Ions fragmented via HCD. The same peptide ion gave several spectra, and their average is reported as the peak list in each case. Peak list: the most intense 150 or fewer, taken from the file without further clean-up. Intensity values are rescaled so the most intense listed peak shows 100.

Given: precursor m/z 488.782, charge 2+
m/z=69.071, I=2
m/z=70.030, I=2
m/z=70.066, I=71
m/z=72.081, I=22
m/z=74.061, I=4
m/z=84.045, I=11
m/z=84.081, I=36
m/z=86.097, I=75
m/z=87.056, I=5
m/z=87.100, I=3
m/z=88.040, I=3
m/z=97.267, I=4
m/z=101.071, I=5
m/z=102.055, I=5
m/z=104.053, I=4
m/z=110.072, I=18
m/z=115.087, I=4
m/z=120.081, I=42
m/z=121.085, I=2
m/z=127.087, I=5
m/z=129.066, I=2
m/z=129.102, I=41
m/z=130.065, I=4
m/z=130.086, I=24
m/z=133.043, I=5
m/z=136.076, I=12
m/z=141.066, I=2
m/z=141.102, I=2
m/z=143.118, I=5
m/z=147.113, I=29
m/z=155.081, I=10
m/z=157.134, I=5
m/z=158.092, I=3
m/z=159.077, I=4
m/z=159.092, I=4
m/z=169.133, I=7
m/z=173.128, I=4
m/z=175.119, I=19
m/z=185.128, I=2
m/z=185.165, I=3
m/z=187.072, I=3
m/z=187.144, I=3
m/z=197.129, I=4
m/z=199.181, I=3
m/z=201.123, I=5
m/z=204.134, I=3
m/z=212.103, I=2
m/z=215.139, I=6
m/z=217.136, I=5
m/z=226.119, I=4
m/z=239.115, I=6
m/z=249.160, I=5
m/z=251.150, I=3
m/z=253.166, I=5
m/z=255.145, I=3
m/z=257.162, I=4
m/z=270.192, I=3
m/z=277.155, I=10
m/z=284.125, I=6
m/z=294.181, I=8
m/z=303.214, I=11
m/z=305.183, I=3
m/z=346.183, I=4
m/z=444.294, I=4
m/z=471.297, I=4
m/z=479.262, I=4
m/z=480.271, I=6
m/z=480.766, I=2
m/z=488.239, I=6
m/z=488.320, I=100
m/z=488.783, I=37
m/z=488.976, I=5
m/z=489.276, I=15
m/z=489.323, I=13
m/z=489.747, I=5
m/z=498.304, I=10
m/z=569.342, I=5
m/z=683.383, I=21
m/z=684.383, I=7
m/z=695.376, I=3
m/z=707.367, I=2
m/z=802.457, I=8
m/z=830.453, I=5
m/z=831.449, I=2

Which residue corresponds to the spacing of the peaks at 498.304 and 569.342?
Gap 71.038: alanine (A), residue mass 71.037.

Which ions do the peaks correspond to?
m/z 147.113: y1
m/z 294.181: y2
m/z 479.262: y4
m/z 707.367: y6
m/z 270.192: b2
m/z 498.304: b4
m/z 569.342: b5
m/z 683.383: b6
m/z 830.453: b7
m/z 129.102: y1-18
m/z 130.086: y1-17
m/z 277.155: y2-17
m/z 253.166: b2-17
m/z 802.457: a7
m/z 480.271: parent-17(2+)
m/z 488.783: parent(2+)
m/z 84.081: immonium K-17
m/z 86.097: immonium L/I
m/z 87.056: immonium N
m/z 88.040: immonium D
m/z 120.081: immonium F
m/z 87.100: immonium L/I isotope
m/z 121.085: immonium F isotope
m/z 480.766: parent-17(2+) isotope
m/z 489.276: parent(2+) isotope
m/z 684.383: b6 isotope
m/z 831.449: b7 isotope

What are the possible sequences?
LRIDANFK
Confidence: high
Competing matches: none

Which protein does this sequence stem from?
Malate synthase G (glcB, P37330), residues 10 to 17.